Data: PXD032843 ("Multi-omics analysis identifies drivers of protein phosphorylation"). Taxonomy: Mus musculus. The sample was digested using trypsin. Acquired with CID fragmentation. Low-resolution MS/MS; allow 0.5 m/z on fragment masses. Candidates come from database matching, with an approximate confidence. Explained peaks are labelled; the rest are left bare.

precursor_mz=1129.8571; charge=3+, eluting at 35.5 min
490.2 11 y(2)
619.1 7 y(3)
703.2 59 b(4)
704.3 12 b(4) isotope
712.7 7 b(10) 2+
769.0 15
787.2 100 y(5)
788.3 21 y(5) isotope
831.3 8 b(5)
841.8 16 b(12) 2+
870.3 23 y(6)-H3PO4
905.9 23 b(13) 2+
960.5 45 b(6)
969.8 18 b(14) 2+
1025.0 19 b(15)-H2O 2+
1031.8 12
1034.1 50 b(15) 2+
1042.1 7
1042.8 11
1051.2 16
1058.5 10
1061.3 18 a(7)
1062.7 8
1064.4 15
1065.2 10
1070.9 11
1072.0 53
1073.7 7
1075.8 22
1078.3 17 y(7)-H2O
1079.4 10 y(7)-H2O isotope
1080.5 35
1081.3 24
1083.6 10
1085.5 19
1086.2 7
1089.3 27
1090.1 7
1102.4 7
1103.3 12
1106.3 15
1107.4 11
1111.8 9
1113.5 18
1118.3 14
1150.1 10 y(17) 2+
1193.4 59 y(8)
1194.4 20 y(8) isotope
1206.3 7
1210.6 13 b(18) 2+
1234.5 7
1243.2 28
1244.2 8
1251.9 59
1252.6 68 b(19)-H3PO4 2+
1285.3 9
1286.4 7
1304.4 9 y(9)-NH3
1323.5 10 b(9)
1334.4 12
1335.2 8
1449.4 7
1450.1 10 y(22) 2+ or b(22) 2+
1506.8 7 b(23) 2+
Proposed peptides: {"[+229.1629]-MQVDQEEPHTEEQQQQPQT[+79.9663]PAENK[+229.1629]": "high, 99%"}
PTMs: a TMT 6/10/11-plex tag on the N-terminus, phosphorylation on T19 and a TMT 6/10/11-plex tag on K24
Molecular formula: C132[13C]8H222N37[15N]2O54PS
Precursor mass error: +0.1 ppm
Matched intensity: 54%
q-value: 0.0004
Protein match: Heat shock 70 kDa protein 4 (Hspa4, Q61316)
Position in protein: 522-545
Organism: Mus musculus
Stretches of unproven order: M1-D4, P8-H9, P17-Q18, P20-A21